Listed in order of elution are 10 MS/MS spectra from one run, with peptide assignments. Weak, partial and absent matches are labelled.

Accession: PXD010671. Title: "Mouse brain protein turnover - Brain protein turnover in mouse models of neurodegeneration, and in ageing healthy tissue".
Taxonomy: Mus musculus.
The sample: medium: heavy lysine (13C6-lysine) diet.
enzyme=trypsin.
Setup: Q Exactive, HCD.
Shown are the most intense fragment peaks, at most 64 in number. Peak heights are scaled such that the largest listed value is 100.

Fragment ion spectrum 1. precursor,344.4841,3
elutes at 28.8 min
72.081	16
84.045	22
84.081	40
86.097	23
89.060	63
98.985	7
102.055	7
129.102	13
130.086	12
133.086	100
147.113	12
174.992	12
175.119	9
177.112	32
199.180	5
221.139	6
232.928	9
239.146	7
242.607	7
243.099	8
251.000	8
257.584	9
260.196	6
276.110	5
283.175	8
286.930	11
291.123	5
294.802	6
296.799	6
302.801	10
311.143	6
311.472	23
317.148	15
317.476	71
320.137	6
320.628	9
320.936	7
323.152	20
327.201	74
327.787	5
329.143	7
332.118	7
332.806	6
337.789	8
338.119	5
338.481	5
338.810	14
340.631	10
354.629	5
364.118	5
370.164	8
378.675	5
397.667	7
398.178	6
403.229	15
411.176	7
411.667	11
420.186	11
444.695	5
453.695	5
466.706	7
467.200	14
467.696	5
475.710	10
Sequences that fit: {"QM[Oxidation]VETELK and a calcium ion in place of two protons (+37.947 Da), position not fixed by the fragments": "very low, 25%", "something else": "medium, 75%"}
Peaks accounted for: 72.081 imm. V, 84.045 imm. E-H2O, 84.081 imm. K-NH3, 86.097 imm. L/I, 102.055 imm. E, 129.102 y1-H2O, 130.086 y1-NH3, 147.113 y1, 260.196 y2, 320.137 y5-H2O²⁺, 320.628 y5-NH3²⁺, 323.152 p-CH4SO³⁺, 329.143 y5²⁺, 338.481 p-H2O³⁺, 338.810 p-NH3³⁺, 370.164 y6-NH3²⁺, 378.675 y6²⁺

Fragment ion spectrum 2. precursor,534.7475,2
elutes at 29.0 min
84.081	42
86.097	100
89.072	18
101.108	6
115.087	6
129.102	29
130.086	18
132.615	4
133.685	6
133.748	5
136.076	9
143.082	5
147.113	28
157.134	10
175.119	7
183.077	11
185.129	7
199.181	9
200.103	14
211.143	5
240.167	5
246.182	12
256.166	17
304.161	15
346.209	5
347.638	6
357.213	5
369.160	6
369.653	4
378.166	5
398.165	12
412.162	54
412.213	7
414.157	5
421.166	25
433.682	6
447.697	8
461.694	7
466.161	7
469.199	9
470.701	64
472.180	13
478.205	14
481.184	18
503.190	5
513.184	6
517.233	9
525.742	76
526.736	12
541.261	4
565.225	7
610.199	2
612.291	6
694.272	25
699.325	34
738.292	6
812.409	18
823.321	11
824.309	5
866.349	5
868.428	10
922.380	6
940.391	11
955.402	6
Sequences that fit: {"IAENVEEVK with a calcium ion in place of two protons (+37.947 Da); the site is not settled": "fairly high, 90%"}
Peaks accounted for: 84.081 imm. K-NH3, 86.097 imm. L/I, 101.108 imm. K, 129.102 y1-H2O, 130.086 y1-NH3, 147.113 y1, 157.134 a2, 185.129 b2, 246.182 y2, 357.213 y3-H2O, 433.682 y7-H2O²⁺, 466.161 b4, 469.199 y8-H2O²⁺, 478.205 y8²⁺, 525.742 p-H2O²⁺, 565.225 b5, 694.272 b6, 823.321 b7, 866.349 y7-H2O, 922.380 b8, 955.402 y8

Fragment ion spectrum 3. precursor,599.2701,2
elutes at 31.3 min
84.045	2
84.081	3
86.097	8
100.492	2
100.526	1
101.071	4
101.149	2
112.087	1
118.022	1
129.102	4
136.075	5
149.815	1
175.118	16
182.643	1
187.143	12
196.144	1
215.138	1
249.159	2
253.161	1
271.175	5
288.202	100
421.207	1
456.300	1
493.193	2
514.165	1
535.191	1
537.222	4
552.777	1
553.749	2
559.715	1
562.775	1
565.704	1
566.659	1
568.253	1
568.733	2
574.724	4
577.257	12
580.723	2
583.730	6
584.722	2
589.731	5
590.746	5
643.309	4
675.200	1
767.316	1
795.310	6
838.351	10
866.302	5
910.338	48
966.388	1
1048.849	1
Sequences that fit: {"TIQGDEEDLR + a sodium ion in place of a proton (+21.982 Da) (site open)": "fairly high, 90%"}
Peaks accounted for: 84.045 imm. E-H2O, 86.097 imm. L/I, 101.071 imm. Q, 112.087 imm. R-NH3, 175.118 y1, 187.143 a2, 215.138 b2, 271.175 y2-NH3, 288.202 y2, 537.222 b5, 643.309 y5-H2O, 767.316 a7, 795.310 b7, 910.338 b8

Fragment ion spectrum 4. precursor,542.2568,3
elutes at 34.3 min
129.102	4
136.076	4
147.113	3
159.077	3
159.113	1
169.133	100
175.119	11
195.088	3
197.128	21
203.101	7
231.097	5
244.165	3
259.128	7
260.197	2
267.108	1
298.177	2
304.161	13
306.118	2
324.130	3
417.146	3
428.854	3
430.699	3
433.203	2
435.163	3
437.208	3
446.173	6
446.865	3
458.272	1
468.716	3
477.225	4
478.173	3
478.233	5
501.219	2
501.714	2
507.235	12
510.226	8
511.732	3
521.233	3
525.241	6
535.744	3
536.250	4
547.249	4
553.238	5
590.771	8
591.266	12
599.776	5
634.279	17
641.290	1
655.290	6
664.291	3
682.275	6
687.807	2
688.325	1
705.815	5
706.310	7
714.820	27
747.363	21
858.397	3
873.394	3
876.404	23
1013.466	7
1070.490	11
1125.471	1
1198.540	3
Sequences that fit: {"[Delta:H(2)C(2)]-AVTEQGHELSNEER": "medium, 80%", "something else": "very low, 20%"}
Peaks accounted for: 169.133 a2, 175.119 y1, 195.088 GH internal, 197.128 b2, 203.101 TE-CO internal, 231.097 TE internal, 267.108 HE internal, 298.177 b3, 304.161 y2, 306.118 GHE-H2O internal, 324.130 GHE internal, 430.699 b8-H2O²⁺, 433.203 y3, 507.235 y8²⁺, 535.744 y9²⁺, 536.250 p-H2O³⁺, 547.249 y4, 590.771 y10-H2O²⁺, 591.266 y10-NH3²⁺, 599.776 y10²⁺, 634.279 y5, 655.290 y11-H2O²⁺, 664.291 y11²⁺, 705.815 y12-H2O²⁺, 706.310 y12-NH3²⁺, 714.820 y12²⁺, 747.363 y6, 858.397 y7-H2O, 876.404 y7, 1013.466 y8, 1070.490 y9, 1198.540 y10

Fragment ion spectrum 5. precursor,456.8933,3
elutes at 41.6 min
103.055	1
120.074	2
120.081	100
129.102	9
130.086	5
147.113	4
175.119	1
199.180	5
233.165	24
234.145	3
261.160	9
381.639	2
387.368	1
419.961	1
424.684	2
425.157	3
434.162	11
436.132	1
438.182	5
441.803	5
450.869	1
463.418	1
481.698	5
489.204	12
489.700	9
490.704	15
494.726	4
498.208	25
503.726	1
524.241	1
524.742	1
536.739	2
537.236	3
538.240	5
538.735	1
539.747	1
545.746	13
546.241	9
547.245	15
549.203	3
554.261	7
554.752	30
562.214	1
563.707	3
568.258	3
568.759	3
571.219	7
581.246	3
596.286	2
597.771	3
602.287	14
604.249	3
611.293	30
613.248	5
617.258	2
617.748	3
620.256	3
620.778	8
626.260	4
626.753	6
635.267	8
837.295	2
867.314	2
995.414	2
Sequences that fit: {"FLIPNASQPESK and a potassium ion in place of a proton (+37.956 Da), position not fixed by the fragments": "fairly high, 90%"}
Peaks accounted for: 120.081 imm. F, 129.102 y1-H2O, 130.086 y1-NH3, 147.113 y1, 233.165 a2, 234.145 y2, 261.160 b2, 489.204 y9-H2O²⁺, 489.700 y9-NH3²⁺, 498.208 y9²⁺, 545.746 y10-H2O²⁺, 546.241 y10-NH3²⁺, 554.752 y10²⁺, 602.287 y11-H2O²⁺, 611.293 y11²⁺, 626.260 y5, 995.414 y9

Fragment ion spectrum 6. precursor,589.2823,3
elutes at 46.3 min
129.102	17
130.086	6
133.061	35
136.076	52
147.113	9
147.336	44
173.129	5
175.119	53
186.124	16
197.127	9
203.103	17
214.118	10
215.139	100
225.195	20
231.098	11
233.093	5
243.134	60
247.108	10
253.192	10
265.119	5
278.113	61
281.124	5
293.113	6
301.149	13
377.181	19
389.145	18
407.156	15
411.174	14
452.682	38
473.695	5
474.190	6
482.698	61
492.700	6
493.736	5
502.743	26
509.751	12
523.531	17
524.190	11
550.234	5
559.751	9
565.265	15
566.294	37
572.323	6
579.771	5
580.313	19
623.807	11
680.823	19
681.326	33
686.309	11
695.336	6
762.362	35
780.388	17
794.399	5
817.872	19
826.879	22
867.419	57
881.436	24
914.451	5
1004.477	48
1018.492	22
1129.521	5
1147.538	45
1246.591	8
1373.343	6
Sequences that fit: {"IEYNVE[Methyl]HSVDYVER": "low, 60%", "IEYNVEHSVDYVE[Methyl]R": "very low, 15%", "something else": "very low, 25%"}
These differ only in where the modification sits.
Peaks accounted for for the first candidate: 136.076 imm. Y, 175.119 y1, 186.124 NV-CO internal, 214.118 NV internal, 215.139 a2, 243.134 b2, 265.119 EY-CO internal, 278.113 YN internal, 281.124 E[Methyl]H internal, 293.113 EY internal, 377.181 YNV internal, 389.145 EYN-H2O internal, 407.156 EYN internal, 493.736 b8²⁺, 502.743 y8²⁺, 565.265 y9-H2O²⁺, 566.294 y4, 623.807 y10²⁺, 680.823 y11²⁺, 681.326 y5, 762.362 b6, 780.388 y6, 817.872 y13-H2O²⁺, 826.879 y13²⁺, 867.419 y7, 1004.477 y8, 1129.521 y9-H2O, 1147.538 y9, 1246.591 y10

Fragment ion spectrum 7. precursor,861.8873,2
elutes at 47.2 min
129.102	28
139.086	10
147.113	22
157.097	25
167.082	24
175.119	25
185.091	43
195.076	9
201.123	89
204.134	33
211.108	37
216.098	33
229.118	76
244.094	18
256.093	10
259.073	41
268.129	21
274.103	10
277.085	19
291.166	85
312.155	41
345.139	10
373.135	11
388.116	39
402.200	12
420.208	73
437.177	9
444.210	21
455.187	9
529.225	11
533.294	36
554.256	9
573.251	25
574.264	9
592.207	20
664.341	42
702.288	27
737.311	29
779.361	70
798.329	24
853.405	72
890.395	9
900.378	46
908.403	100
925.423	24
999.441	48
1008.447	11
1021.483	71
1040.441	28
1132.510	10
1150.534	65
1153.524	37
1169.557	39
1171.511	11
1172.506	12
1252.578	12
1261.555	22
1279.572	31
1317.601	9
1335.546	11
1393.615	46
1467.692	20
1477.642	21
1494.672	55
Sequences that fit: {"[Delta:H(2)C(2)]-TTTNEELEDMLESGK": "fairly high, 85%", "something else": "very low, 15%"}
Peaks accounted for: 129.102 y1-H2O, 147.113 y1, 201.123 a2, 204.134 y2, 211.108 b2-H2O, 216.098 TN internal, 229.118 b2, 244.094 NE internal, 256.093 ESG-H2O internal, 274.103 ESG internal, 291.166 y3, 312.155 b3-H2O, 345.139 TNE internal, 373.135 NEE internal, 402.200 y4-H2O, 420.208 y4, 444.210 b4, 533.294 y5, 573.251 b5, 702.288 b6, 779.361 y7, 890.395 y8-H2O, 908.403 y8, 1021.483 y9, 1132.510 y10-H2O, 1150.534 y10, 1261.555 y11-H2O, 1279.572 y11, 1393.615 y12, 1477.642 y13-NH3, 1494.672 y13

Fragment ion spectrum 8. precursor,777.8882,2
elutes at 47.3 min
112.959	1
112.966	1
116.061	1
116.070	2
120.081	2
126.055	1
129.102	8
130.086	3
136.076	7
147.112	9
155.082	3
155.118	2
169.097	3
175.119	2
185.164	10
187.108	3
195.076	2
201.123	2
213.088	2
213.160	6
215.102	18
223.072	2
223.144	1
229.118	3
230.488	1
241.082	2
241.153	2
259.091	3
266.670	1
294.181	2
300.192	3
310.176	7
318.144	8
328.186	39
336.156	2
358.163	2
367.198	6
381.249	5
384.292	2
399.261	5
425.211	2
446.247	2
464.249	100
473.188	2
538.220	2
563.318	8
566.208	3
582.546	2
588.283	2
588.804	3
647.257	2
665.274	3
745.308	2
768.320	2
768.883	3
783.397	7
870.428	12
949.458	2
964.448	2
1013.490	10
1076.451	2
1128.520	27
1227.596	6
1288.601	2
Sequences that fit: {"VDLVDE[Methyl]SGYVPGYK": "fairly high, 90%"}
Peaks accounted for: 129.102 y1-H2O, 130.086 y1-NH3, 136.076 imm. Y, 147.112 y1, 155.082 PG internal, 185.164 LV-CO internal, 187.108 a2, 201.123 DL-CO internal, 213.160 LV internal, 215.102 b2, 229.118 DL internal, 241.082 DE[Methyl]-H2O internal, 259.091 DE[Methyl] internal, 300.192 a3, 310.176 y2, 318.144 PGY internal, 328.186 b3, 358.163 VDE[Methyl] internal, 367.198 y3, 464.249 y4, 563.318 y5, 768.883 p-H2O²⁺, 783.397 y7, 870.428 y8, 1013.490 y9, 1128.520 y10, 1227.596 y11

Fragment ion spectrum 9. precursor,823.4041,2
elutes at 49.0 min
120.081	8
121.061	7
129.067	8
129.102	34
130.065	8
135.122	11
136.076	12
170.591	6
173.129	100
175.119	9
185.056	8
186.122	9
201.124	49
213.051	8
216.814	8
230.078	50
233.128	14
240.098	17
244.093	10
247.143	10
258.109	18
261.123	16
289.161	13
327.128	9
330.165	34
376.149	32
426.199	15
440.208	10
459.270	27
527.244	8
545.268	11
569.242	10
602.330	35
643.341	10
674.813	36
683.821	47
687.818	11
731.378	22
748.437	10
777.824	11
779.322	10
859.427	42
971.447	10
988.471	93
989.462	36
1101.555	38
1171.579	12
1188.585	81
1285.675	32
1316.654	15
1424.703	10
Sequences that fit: {"SIEQSIEQEE[Methyl]GLNR": "fairly high, 85%", "something else": "very low, 15%"}
Peaks accounted for: 173.129 a2, 175.119 y1, 201.124 b2, 240.098 EQ-H2O internal, 258.109 EQ internal, 289.161 y2, 330.165 b3, 440.208 b4-H2O, 459.270 y4, 527.244 b5-H2O, 602.330 y5, 731.378 y6, 859.427 y7, 971.447 y8-NH3, 988.471 y8, 1101.555 y9, 1171.579 y10-NH3, 1188.585 y10, 1316.654 y11

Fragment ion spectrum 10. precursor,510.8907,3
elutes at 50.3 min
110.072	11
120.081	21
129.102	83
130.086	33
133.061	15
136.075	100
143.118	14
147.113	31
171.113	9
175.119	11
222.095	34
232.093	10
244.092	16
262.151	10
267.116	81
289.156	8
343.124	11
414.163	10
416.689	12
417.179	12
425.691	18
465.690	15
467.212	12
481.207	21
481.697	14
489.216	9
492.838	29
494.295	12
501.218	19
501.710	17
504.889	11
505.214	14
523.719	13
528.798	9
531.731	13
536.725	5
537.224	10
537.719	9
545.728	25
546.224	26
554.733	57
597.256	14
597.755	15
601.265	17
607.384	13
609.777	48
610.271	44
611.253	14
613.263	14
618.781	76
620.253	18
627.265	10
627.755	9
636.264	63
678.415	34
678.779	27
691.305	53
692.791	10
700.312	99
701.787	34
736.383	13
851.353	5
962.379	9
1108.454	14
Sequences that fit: {"MYKEEGLNAFYK with a calcium ion in place of two protons (+37.947 Da) (unlocalised)": "fairly high, 90%"}
Peaks accounted for: 120.081 imm. F, 129.102 y1-H2O, 130.086 y1-NH3, 136.075 imm. Y, 143.118 GL-CO internal, 147.113 y1, 171.113 GL internal, 267.116 a2, 467.212 y11³⁺, 481.207 y8-H2O²⁺, 481.697 y8-NH3²⁺, 504.889 p-H2O³⁺, 505.214 p-NH3³⁺, 537.719 b9²⁺, 545.728 y9-H2O²⁺, 546.224 y9-NH3²⁺, 554.733 y9²⁺, 609.777 y10-H2O²⁺, 610.271 y10-NH3²⁺, 611.253 b10²⁺, 618.781 y10²⁺, 691.305 y11-H2O²⁺, 692.791 b11²⁺, 700.312 y11²⁺, 962.379 y8-NH3, 1108.454 y9